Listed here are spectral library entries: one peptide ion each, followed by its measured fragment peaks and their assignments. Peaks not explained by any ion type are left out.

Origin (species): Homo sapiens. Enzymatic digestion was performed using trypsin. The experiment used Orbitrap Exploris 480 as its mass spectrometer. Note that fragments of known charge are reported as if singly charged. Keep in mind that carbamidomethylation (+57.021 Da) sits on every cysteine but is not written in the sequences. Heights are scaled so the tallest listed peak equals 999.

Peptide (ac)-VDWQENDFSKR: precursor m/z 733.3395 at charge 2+
114.091 461 a(1)
120.081 125 imm(F)
159.092 999 imm(W)
175.119 351 y(1)
229.118 170 a(2)
239.102 131 b(2)-H2O
257.113 366 b(2)
315.145 92 int. WQ
390.246 80 y(3)
443.190 156 b(3)
503.238 69 y(8)-H2O++
503.734 107 y(8)-NH3++
537.314 280 y(4)
596.776 81 y(9)-NH3++
652.341 93 y(5)
766.384 385 y(6)
877.420 86 y(7)-H2O
895.427 820 y(7)
1005.475 97 y(8)-H2O
1006.459 298 y(8)-NH3
1023.485 629 y(8)
1209.562 769 y(9)
1324.594 359 y(10)
Certainty: 0.85

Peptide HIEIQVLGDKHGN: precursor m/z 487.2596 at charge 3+
110.071 716 imm(H)
133.060 101 y(1)
173.055 105 y(2)-NH3
195.087 89 int. HG
215.139 93 int. IE-CO
223.155 273 a(2)
228.121 64 y(4)++
242.149 80 int. IQ
243.133 87 int. IE
251.150 361 b(2)
310.113 94 y(3)-NH3
311.170 134 b(5)++
314.147 71 y(6)++
327.140 426 y(3)
362.179 185 b(3)-H2O
370.687 113 y(7)++
380.192 445 b(3)
438.209 156 y(4)-NH3
455.236 194 y(4)
493.275 842 b(4)
593.337 81 a(5)
610.255 69 y(6)-NH3
621.333 999 b(5)
627.283 919 y(6)
692.408 73 a(6)
703.377 90 b(6)-NH3
720.402 567 b(6)
740.368 349 y(7)
839.435 123 y(8)
Certainty: 0.99